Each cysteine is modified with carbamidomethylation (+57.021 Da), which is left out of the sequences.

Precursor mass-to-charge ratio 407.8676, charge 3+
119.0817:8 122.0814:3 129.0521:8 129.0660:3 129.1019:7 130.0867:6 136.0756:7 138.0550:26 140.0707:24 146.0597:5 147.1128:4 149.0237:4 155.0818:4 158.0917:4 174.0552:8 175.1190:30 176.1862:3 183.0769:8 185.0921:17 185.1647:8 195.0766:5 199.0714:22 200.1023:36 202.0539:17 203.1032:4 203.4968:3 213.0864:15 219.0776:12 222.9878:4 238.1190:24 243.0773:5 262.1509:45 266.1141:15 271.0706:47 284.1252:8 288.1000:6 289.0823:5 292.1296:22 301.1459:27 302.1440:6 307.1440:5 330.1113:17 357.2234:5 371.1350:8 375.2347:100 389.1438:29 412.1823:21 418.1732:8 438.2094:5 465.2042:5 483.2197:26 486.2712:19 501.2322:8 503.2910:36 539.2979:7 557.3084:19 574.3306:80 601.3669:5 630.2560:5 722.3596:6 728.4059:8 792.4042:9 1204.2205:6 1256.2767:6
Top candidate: ETAQAM[Oxidation]AQLSR
Confidence: firm
Runners-up: nothing close
Formula: C48H84N16O19S
Matched intensity: 52%
Backbone bonds with an ion: 7 of 10
Protein match: Exostosin-2 (EXT2, Q93063)
Species: Homo sapiens
Annotation: 158.0917 y1-NH3+, 175.1190 y1+, 200.1023 internal AQ, 203.1032 a2+, 213.0864 b2-H2O+, 219.0776 internal AM[Oxidation], 262.1509 y2+, 284.1252 b3-H2O+, 357.2234 y3-H2O+, 375.2347 y3+, 412.1823 b4-H2O+, 418.1732 internal AQAM[Oxidation], 483.2197 b5-H2O+, 486.2712 y4-NH3+, 501.2322 b5+, 503.2910 y4+, 557.3084 y5-NH3+, 574.3306 y5+, 630.2560 b6-H2O+, 728.4059 y7-CH4SO+, 792.4042 y7+

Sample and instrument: organism=Homo sapiens. Enzymatic digestion was performed using trypsin. Fragmentation used: HCD.